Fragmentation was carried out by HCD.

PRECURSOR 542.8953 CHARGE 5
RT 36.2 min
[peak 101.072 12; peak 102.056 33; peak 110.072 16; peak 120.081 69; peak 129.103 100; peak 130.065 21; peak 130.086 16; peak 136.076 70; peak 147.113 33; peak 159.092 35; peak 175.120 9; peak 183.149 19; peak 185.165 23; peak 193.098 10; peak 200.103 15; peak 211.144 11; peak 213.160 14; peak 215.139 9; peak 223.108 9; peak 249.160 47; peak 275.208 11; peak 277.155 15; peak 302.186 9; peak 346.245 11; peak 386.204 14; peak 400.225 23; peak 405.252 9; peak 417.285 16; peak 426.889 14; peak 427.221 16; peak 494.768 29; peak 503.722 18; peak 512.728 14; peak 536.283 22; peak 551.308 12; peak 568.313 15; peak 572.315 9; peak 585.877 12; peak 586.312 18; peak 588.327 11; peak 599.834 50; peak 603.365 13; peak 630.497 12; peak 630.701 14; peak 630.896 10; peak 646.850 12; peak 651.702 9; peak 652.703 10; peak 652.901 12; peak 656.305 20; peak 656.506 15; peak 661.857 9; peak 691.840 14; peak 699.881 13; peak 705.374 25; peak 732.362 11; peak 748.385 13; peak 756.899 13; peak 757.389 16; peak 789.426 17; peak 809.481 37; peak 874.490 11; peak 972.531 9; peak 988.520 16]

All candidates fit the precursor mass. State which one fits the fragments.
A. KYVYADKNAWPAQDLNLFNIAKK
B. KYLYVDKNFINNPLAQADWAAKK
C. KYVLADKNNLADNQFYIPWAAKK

It's B: KYLYVDKNFINNPLAQADWAAKK. Tally of matched b and y ions: 3 for A, 17 for B and 6 for C.

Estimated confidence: confident
What each peak is: {"y1": 147.113, "y2": 275.208, "y3": 346.245, "y4": 417.285, "y5": 603.365, "y5++": 302.186, "y7": 789.426, "y9": 988.520, "y9++": 494.768, "y10++": 551.308, "y11++": 599.834, "y11+++": 400.225, "b3": 405.252, "b4": 568.313, "b9++": 586.312, "b11++": 699.881, "b12++": 756.899, "y1-H2O": 129.103, "y1-NH3": 130.086, "y13-NH3++": 705.374, "b12-NH3++": 748.385, "int. PL-CO": 183.149, "int. AQ": 200.103, "int. PL": 211.144, "int. YL-CO": 249.160, "int. YL": 277.155, "Q immonium": 101.072, "F immonium": 120.081, "Y immonium": 136.076, "W immonium": 159.092}